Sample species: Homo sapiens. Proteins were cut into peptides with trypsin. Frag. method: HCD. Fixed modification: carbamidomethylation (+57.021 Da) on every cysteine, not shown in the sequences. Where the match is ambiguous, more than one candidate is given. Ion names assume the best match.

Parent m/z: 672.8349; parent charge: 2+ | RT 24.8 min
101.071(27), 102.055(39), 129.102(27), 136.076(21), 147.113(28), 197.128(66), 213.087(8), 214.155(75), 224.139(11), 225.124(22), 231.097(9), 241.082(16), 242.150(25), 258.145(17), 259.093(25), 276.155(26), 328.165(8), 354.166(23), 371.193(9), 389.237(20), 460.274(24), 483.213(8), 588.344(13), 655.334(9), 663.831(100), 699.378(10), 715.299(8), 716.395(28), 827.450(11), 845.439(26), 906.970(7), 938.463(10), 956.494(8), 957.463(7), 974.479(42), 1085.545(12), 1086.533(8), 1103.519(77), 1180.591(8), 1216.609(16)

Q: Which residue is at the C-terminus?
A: K, lysine.

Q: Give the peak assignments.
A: 101.07 [a(1)], 102.06 [imm. E], 129.10 [y(1)-H2O], 147.11 [y(1)], 214.16 [a(2)], 224.14 [b(2)-H2O], 225.12 [b(2)-NH3], 231.10 [internal EE-CO], 241.08 [internal EE-H2O], 242.15 [b(2)], 258.15 [y(2)-H2O], 259.09 [internal EE], 276.16 [y(2)], 354.17 [b(3)-NH3], 371.19 [b(3)], 389.24 [y(3)], 460.27 [y(4)], 483.21 [b(4)-NH3], 588.34 [y(5)], 663.83 [parent-H2O²⁺], 699.38 [y(6)-NH3], 716.40 [y(6)], 845.44 [y(7)], 957.46 [y(8)-NH3], 974.48 [y(8)], 1103.52 [y(9)], 1216.61 [y(10)]

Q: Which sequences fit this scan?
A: QLEEEQQALQ[Deamidated]K, almost certain, 99%

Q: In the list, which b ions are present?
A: b2 and b3.